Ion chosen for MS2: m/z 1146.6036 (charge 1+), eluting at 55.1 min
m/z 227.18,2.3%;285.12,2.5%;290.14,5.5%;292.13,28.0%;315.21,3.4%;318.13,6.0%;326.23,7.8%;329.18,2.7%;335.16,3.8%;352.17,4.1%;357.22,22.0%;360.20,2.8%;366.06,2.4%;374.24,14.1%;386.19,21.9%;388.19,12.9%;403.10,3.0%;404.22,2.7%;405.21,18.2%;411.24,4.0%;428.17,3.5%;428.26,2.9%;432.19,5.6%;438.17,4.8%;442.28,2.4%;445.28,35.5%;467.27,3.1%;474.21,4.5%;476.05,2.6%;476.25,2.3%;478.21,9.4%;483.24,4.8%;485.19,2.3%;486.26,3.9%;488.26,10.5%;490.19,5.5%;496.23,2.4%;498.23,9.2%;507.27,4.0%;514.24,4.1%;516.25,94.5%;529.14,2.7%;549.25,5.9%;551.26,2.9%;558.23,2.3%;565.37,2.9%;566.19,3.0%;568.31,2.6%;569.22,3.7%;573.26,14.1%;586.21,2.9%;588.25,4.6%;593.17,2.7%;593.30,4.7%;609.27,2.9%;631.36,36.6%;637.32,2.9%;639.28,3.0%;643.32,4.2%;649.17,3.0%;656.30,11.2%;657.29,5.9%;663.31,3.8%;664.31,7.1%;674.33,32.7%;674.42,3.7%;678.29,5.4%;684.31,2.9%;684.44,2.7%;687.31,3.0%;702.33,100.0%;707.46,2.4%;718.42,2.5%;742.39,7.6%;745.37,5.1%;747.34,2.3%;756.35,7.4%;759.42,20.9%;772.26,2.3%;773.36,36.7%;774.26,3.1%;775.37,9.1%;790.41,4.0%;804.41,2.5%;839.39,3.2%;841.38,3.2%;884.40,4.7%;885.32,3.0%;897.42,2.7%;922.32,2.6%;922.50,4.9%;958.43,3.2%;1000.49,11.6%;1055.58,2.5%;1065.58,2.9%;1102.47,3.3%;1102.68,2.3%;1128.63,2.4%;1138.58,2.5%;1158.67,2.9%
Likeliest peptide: [Gln->pyro-Glu]-QLYQWAQVK
Estimated probability: 99%
Molecular formula: C55H79N13O14 | Share of listed intensity explained: 64% | Backbone bonds with an ion: 6 of 8 | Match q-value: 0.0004 | Protein's organism: Homo sapiens | Measured neutral mass: 1145.596 Da
Fragment matches:
m/z 374.24: y3
m/z 445.28: y4
m/z 631.36: y5
m/z 759.42: y6
m/z 922.50: y7
m/z 388.19: b3
m/z 516.25: b4
m/z 702.33: b5
m/z 773.36: b6
m/z 1000.49: b8
m/z 428.26: y4-NH3
m/z 742.39: y6-NH3
m/z 498.23: b4-H2O
m/z 684.31: b5-H2O
m/z 756.35: b6-NH3
m/z 884.40: b7-NH3
m/z 488.26: a4
m/z 674.33: a5
m/z 745.37: a6
m/z 292.13: internal-YQ
m/z 386.19: internal-QWA
m/z 405.21: internal-LYQ
m/z 478.21: internal-YQW
m/z 514.24: internal-QWAQ
m/z 549.25: internal-YQWA

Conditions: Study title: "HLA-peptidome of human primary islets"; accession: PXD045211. Sample source (organism): Homo sapiens. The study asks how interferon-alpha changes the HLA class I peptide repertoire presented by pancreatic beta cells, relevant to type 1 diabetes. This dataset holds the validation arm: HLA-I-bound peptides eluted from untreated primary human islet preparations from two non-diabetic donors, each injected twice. The peptides went into the measurement without being digested by a protease. Instrument of acquisition: timsTOF SCP.